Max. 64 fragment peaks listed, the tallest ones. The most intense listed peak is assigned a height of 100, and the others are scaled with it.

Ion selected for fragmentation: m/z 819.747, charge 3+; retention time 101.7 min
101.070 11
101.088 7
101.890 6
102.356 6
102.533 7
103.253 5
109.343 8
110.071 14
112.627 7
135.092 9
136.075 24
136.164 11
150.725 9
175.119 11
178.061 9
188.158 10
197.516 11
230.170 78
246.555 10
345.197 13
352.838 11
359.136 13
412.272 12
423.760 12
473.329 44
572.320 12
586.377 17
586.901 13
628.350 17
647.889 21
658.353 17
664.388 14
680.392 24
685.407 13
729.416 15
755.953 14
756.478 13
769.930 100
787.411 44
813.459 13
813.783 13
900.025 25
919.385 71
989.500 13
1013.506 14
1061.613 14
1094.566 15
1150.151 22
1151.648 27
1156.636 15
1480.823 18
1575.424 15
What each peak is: 175.12 -> y1 +R, 1156.64 -> y8, 628.35 -> y9²⁺ +V, 769.93 -> y12²⁺ +PSV, 1013.51 -> y16²⁺, 919.39 -> b6, 230.17 -> cleaved tag
Candidate sequences:
1) [+229.1629]-SDENEDPSVVGEFK[+229.1629]GSFR | 0.90
Modifications: a TMT 6/10/11-plex tag on the N-terminus and a TMT 6/10/11-plex tag on K14; Intensity explained: 32%; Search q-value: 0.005; From protein: C2 domain-containing protein (MYOF, A0ABI7XJ63); Residues: 1527-1544; Measured neutral mass: 2456.219 Da

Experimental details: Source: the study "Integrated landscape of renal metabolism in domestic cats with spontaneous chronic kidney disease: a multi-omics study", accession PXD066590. Source organism: Felis catus. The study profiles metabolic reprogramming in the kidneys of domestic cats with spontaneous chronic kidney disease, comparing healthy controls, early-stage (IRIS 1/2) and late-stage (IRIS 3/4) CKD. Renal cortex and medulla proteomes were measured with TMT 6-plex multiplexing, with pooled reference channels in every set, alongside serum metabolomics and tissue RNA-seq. Experimental condition: material: kidney medulla. Peptides were produced with trypsin as the protease. The instrument was Orbitrap Fusion Lumos.